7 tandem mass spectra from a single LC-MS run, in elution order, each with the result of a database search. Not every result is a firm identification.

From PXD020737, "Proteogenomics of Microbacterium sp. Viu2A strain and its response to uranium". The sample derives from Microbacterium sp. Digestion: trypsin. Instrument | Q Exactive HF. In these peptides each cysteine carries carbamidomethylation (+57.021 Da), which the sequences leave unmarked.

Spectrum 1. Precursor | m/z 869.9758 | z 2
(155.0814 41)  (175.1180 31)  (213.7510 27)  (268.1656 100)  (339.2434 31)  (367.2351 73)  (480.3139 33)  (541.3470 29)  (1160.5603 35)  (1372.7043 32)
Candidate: PGIVIVGVQWGDEGKGK (very likely)
Share of listed intensity explained: 73%
Ions assigned: y11 1160.5603; y13 1372.7043; b2 155.0814; b3 268.1656; b4 367.2351; b5 480.3139

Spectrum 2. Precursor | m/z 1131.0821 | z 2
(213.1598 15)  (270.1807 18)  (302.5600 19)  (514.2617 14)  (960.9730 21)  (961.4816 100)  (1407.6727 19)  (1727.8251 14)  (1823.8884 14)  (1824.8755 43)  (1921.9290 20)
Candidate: LVGAPPGYVGYEQGGQLTEAVR (toss-up)
Ions assigned: y13 1407.6727; y17 1823.8884; y18^2 960.9730; b2 213.1598; b3 270.1807; int. PPGYV 514.2617

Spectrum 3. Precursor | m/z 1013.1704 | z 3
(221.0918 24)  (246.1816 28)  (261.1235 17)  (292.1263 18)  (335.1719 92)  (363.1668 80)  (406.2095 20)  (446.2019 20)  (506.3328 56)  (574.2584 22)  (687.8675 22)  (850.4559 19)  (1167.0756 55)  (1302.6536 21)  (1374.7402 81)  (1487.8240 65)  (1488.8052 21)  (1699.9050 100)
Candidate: AAGYATGLGDEGGFAPDLPSNREGLDFLVK (very likely)
Share of listed intensity explained: 87%
Ions assigned: y2 246.1816; y4 506.3328; y12 1374.7402; y12^2 687.8675; y13 1487.8240; y15 1699.9050; y15^2 850.4559; y22^2 1167.0756; y25^2 1302.6536; b4 363.1668; b7-18 574.2584; a4 335.1719; int. GY 221.0918

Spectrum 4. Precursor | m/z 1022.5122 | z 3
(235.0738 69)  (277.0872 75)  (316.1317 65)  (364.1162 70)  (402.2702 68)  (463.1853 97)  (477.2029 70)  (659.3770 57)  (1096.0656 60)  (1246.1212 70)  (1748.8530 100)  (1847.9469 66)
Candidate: VSM[+15.9949]ELGGNAPFVVFDDADLDKAVEGALAAK (toss-up)
Ions assigned: y4 402.2702; y7 659.3770; y17 1748.8530; y18 1847.9469; y21^2 1096.0656; b4 463.1853; b3-18 316.1317; int. SM[+15.9949] 235.0738; int. M[+15.9949]E 277.0872; int. SM[+15.9949]E 364.1162; int. SM[+15.9949]EL 477.2029

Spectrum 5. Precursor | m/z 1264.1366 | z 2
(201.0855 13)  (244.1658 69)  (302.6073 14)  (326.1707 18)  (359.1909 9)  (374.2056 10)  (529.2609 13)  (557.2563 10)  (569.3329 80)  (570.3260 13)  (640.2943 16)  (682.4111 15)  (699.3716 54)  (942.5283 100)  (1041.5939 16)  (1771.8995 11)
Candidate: AEAEGVTVDDIEWAVPYLPIDPK (very likely)
Share of listed intensity explained: 92%
Ions assigned: y2 244.1658; y3 359.1909; y5 569.3329; y6 682.4111; y8 942.5283; y9 1041.5939; b2 201.0855; b6 557.2563; b7-18 640.2943; a6 529.2609; int. PID 326.1707; int. PYL 374.2056; int. PYLPID 699.3716

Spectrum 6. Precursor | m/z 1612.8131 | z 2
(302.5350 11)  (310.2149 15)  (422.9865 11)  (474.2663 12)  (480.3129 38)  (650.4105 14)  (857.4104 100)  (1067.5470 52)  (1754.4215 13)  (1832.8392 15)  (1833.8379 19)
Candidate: LGIPVIGILDTNADPDDFQYPIPGNDDAIR (toss-up)
Ions assigned: y4 474.2663; y8 857.4104; y10 1067.5470; y16 1832.8392; b5 480.3129; y16 13C 1833.8379

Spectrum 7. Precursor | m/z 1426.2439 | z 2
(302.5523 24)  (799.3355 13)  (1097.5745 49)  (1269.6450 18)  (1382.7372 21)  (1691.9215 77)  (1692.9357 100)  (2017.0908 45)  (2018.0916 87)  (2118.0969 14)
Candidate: IADAYAETPDLPVLLTAPYFTEAITR (toss-up)
Ions assigned: y9 1097.5745; y11 1269.6450; y12 1382.7372; y15 1691.9215; y18 2017.0908; y15 13C 1692.9357; y18 13C 2018.0916